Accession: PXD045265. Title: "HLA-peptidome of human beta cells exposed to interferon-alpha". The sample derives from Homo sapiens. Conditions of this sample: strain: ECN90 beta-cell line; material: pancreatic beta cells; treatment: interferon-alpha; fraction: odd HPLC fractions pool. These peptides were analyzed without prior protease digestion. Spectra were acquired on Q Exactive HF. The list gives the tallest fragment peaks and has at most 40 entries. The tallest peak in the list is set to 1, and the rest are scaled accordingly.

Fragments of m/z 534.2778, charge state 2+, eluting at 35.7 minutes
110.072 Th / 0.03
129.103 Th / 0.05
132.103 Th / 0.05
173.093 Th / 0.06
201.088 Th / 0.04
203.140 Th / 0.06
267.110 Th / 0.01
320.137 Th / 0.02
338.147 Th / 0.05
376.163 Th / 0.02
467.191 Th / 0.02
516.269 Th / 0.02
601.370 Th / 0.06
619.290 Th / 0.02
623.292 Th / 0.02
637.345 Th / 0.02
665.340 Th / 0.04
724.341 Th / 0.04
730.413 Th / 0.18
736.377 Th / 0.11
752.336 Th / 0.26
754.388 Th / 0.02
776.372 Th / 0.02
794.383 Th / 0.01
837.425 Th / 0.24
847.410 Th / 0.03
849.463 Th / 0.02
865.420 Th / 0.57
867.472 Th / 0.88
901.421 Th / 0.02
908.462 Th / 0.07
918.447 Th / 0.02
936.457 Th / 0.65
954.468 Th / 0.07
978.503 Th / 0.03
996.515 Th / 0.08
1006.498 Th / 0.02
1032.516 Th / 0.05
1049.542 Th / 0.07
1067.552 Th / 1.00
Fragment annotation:
| m/z | ion |
|---|---|
| 132.10 | y1 |
| 203.14 | y2 |
| 601.37 | y5 |
| 730.41 | y6 |
| 867.47 | y7 |
| 996.52 | y8 |
| 201.09 | b2 |
| 338.15 | b3 |
| 467.19 | b4 |
| 623.29 | b5 |
| 752.34 | b6 |
| 865.42 | b7 |
| 936.46 | b8 |
| 849.46 | y7-H2O |
| 978.50 | y8-H2O |
| 320.14 | b3-H2O |
| 847.41 | b7-H2O |
| 918.45 | b8-H2O |
| 173.09 | a2 |
| 724.34 | a6 |
| 837.43 | a7 |
| 908.46 | a8 |
| 1067.55 | prec |
| 267.11 | int EH |
| 110.07 | Imm-H |
Top candidate: AEHERELAL (99%)
Formula: C45H74N14O16 | Theoretical neutral mass: 1066.5407 Da | Share of listed intensity explained: 89% | Bond coverage: 8 of 8 | Order taken from the database: none